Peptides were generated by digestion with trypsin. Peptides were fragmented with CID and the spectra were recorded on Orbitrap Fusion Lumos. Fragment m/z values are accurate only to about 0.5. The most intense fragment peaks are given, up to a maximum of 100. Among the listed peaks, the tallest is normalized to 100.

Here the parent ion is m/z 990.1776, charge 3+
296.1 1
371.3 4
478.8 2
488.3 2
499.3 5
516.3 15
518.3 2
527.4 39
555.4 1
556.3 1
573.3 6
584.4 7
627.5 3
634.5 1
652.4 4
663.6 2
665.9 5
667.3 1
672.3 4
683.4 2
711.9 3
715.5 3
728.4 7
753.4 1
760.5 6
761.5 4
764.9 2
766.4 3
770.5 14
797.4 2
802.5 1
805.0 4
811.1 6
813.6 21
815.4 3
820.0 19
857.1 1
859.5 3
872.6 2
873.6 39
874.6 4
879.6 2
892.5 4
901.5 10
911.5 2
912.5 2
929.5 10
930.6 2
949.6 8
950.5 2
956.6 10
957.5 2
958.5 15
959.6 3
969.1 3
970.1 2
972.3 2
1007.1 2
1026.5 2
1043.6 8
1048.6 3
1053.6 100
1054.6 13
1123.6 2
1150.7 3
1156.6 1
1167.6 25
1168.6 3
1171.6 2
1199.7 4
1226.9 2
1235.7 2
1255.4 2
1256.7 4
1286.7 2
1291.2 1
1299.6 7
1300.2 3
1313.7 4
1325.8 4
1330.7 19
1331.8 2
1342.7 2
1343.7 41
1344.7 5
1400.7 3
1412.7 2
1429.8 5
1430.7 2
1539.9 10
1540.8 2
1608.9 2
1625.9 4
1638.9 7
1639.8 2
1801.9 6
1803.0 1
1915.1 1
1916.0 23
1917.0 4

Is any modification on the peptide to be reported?
Yes, specifically a TMT 6/10/11-plex tag on the N-terminus.

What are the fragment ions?
371.3 y3, 627.5 y5, 728.4 y6, 859.5 y7, 956.6 y8, 478.8 y8²⁺, 1053.6 y9, 527.4 y9²⁺, 1167.6 y10, 584.4 y10²⁺, 1330.7 y11, 665.9 y11²⁺, 1429.8 y12, 715.5 y12²⁺, 1625.9 y14, 813.6 y14²⁺, 1048.6 y19²⁺, 516.3 b3, 760.5 b5, 873.6 b6, 1199.7 b9, 1256.7 b10, 1343.7 b11, 1539.9 b13, 770.5 b13²⁺, 1638.9 b14, 820.0 b14²⁺, 1801.9 b15, 901.5 b15²⁺, 1916.0 b16, 958.5 b16²⁺, 1007.1 b17²⁺, 1299.6 b22²⁺, 1150.7 y10-NH3, 1313.7 y11-NH3, 1608.9 y14-NH3, 1325.8 b11-H2O, 711.9 b12-H2O²⁺, 811.1 b14-H2O²⁺, 892.5 b15-H2O²⁺, 949.6 b16-H2O²⁺, 488.3 a3, 874.6 b6 M+1, 957.5 y8 M+1, 1054.6 y9 M+1, 1168.6 y10 M+1, 1331.8 y11 M+1, 1344.7 b11 M+1, 1430.7 y12 M+1, 1540.8 b13 M+1, 1639.8 b14 M+1, 1803.0 b15 M+1, 1917.0 b16 M+1

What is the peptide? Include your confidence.
1. (tmt)-TGQPFINPDGSPVVYNPPMTQQPVR (99%)

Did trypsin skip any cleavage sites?
Missed sites: 0.

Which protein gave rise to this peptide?
R3H domain-containing protein 1 (R3HDM1, Q15032), residues 491 to 515.